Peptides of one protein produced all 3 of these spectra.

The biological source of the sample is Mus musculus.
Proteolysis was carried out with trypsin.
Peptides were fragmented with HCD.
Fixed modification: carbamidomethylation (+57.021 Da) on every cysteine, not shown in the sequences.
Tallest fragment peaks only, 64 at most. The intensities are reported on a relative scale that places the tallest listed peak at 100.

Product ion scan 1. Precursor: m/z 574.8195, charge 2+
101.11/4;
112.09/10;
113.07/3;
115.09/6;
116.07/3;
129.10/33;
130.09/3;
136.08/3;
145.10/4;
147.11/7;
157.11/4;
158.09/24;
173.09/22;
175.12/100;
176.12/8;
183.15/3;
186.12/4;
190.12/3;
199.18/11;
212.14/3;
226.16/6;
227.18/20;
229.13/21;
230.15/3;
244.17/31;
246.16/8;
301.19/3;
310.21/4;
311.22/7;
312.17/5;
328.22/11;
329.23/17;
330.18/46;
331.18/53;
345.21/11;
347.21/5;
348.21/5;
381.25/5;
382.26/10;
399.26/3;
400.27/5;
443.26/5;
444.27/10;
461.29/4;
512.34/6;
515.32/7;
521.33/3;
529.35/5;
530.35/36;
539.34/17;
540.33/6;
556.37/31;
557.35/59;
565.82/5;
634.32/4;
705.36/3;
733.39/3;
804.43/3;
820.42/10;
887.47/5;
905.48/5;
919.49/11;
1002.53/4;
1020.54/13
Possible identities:
#1 KTVSW[Dioxidation]AVTPK, probability 0.90
Peaks accounted for:
101.11/4 [a(1)];
112.09/10 [?];
113.07/3 [?];
115.09/6 [?];
116.07/3 [?];
129.10/33 [y(1)-H2O];
130.09/3 [y(1)-NH3];
136.08/3 [?];
145.10/4 [?];
147.11/7 [y(1)];
157.11/4 [?];
158.09/24 [?];
173.09/22 [?];
175.12/100 [?];
176.12/8 [?];
183.15/3 [?];
186.12/4 [?];
190.12/3 [?];
199.18/11 [?];
212.14/3 [b(2)-H2O];
226.16/6 [y(2)-H2O];
227.18/20 [?];
229.13/21 [?];
230.15/3 [b(2)];
244.17/31 [y(2)];
246.16/8 [?];
301.19/3 [?];
310.21/4 [?];
311.22/7 [?];
312.17/5 [?];
328.22/11 [?];
329.23/17 [?];
330.18/46 [?];
331.18/53 [?];
345.21/11 [y(3)];
347.21/5 [?];
348.21/5 [?];
381.25/5 [?];
382.26/10 [?];
399.26/3 [?];
400.27/5 [?];
443.26/5 [?];
444.27/10 [?];
461.29/4 [?];
512.34/6 [?];
515.32/7 [y(5)];
521.33/3 [?];
529.35/5 [?];
530.35/36 [?];
539.34/17 [?];
540.33/6 [?];
556.37/31 [?];
557.35/59 [?];
565.82/5 [prec-H2O^2];
634.32/4 [b(5)];
705.36/3 [b(6)];
733.39/3 [y(6)];
804.43/3 [b(7)];
820.42/10 [y(7)];
887.47/5 [b(8)-H2O];
905.48/5 [b(8)];
919.49/11 [y(8)];
1002.53/4 [b(9)];
1020.54/13 [y(9)]

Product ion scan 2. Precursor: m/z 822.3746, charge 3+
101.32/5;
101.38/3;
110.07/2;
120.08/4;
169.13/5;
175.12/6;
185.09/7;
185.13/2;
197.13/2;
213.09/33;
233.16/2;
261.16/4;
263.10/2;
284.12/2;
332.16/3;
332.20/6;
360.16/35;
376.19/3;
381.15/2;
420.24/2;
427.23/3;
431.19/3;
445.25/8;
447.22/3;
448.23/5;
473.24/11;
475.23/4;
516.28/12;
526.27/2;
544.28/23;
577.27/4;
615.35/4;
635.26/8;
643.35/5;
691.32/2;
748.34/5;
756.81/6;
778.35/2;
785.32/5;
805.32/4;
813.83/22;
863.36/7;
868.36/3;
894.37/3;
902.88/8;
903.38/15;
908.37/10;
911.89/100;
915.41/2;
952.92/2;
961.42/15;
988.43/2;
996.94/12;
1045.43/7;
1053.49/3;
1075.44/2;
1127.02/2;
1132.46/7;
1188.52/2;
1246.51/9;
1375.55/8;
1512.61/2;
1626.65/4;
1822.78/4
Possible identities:
#1 PDFLAVPVGGHENSHCICGNER, probability 0.99
Peaks accounted for:
101.32/5 [?];
101.38/3 [?];
110.07/2 [H immonium];
120.08/4 [F immonium];
169.13/5 [int(VP-CO)];
175.12/6 [y(1)];
185.09/7 [a(2)];
185.13/2 [int(LA)];
197.13/2 [int(VP)];
213.09/33 [b(2)];
233.16/2 [int(FL-CO)];
261.16/4 [int(FL)];
263.10/2 [int(DF)];
284.12/2 [?];
332.16/3 [a(3)];
332.20/6 [int(FLA)];
360.16/35 [b(3)];
376.19/3 [int(DFL)];
381.15/2 [int(HEN)];
420.24/2 [?];
427.23/3 [?];
431.19/3 [?];
445.25/8 [a(4)];
447.22/3 [int(DFLA)];
448.23/5 [int(PVGGH)];
473.24/11 [b(4)];
475.23/4 [y(4)];
516.28/12 [a(5)];
526.27/2 [b(5)-H2O];
544.28/23 [b(5)];
577.27/4 [int(PVGGHE)];
615.35/4 [a(6)];
635.26/8 [y(5)];
643.35/5 [b(6)];
691.32/2 [?];
748.34/5 [y(6)];
756.81/6 [y(12)^2];
778.35/2 [?];
785.32/5 [y(13)^2];
805.32/4 [y(14)-NH3^2];
813.83/22 [y(14)^2];
863.36/7 [y(15)^2];
868.36/3 [?];
894.37/3 [?];
902.88/8 [y(16)-H2O^2];
903.38/15 [y(16)-NH3^2];
908.37/10 [y(7)];
911.89/100 [y(16)^2];
915.41/2 [?];
952.92/2 [y(17)-NH3^2];
961.42/15 [y(17)^2];
988.43/2 [y(18)-NH3^2];
996.94/12 [y(18)^2];
1045.43/7 [y(8)];
1053.49/3 [y(19)^2];
1075.44/2 [?];
1127.02/2 [y(20)^2];
1132.46/7 [y(9)];
1188.52/2 [?];
1246.51/9 [y(10)];
1375.55/8 [y(11)];
1512.61/2 [y(12)];
1626.65/4 [y(14)];
1822.78/4 [y(16)]

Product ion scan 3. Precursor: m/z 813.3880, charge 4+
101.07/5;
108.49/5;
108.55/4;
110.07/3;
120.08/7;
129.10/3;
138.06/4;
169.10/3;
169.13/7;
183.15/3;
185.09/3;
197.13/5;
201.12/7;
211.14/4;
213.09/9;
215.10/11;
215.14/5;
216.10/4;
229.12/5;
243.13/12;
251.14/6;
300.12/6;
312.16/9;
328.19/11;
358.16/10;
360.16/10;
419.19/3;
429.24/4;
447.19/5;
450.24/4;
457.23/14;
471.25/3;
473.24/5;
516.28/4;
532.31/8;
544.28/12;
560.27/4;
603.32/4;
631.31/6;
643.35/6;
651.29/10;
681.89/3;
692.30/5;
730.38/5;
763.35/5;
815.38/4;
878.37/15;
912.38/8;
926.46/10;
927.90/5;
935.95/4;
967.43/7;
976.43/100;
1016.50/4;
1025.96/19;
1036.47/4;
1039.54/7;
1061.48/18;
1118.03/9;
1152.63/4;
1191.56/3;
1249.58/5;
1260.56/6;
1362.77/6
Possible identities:
#1 VDLEISPDFLAVPVGGHEN[Deamidated]SHCICGNERK, probability 0.90
Peaks accounted for:
101.07/5 [?];
108.49/5 [?];
108.55/4 [?];
110.07/3 [H immonium];
120.08/7 [F immonium];
129.10/3 [y(1)-H2O];
138.06/4 [?];
169.10/3 [?];
169.13/7 [int(VP-CO)];
183.15/3 [?];
185.09/3 [int(SP)];
197.13/5 [int(VP)];
201.12/7 [int(IS)];
211.14/4 [?];
213.09/9 [int(PD)];
215.10/11 [b(2)];
215.14/5 [int(LE-CO)];
216.10/4 [?];
229.12/5 [int(DL)];
243.13/12 [int(LE)];
251.14/6 [?];
300.12/6 [int(SPD)];
312.16/9 [?];
328.19/11 [b(3)];
358.16/10 [int(DLE)];
360.16/10 [int(PDF)];
419.19/3 [?];
429.24/4 [a(4)];
447.19/5 [int(SPDF)];
450.24/4 [?];
457.23/14 [b(4)];
471.25/3 [int(DLEI)];
473.24/5 [int(PDFL)];
516.28/4 [?];
532.31/8 [?];
544.28/12 [int(PDFLA)];
560.27/4 [?];
603.32/4 [y(5)];
631.31/6 [?];
643.35/6 [int(PDFLAV)];
651.29/10 [y(17)^3];
681.89/3 [?];
692.30/5 [?];
730.38/5 [?];
763.35/5 [y(6)];
815.38/4 [?];
878.37/15 [y(15)^2];
912.38/8 [?];
926.46/10 [?];
927.90/5 [y(16)^2];
935.95/4 [?];
967.43/7 [y(17)-H2O^2];
976.43/100 [y(17)^2];
1016.50/4 [b(9)];
1025.96/19 [y(18)^2];
1036.47/4 [y(8)];
1039.54/7 [?];
1061.48/18 [y(19)^2];
1118.03/9 [y(20)^2];
1152.63/4 [?];
1191.56/3 [y(21)^2];
1249.58/5 [?];
1260.56/6 [y(10)];
1362.77/6 [?]

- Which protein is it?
  Pregnancy zone protein (Pzp, Q61838).

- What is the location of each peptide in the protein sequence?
  VDLEISPDFLAVPVGGHENSHCICGNERK (838-866), PDFLAVPVGGHENSHCICGNER (844-865), KTVSWAVTPK (866-875).

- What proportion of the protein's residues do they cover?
  That is 38 of 1495 residues, so 3%.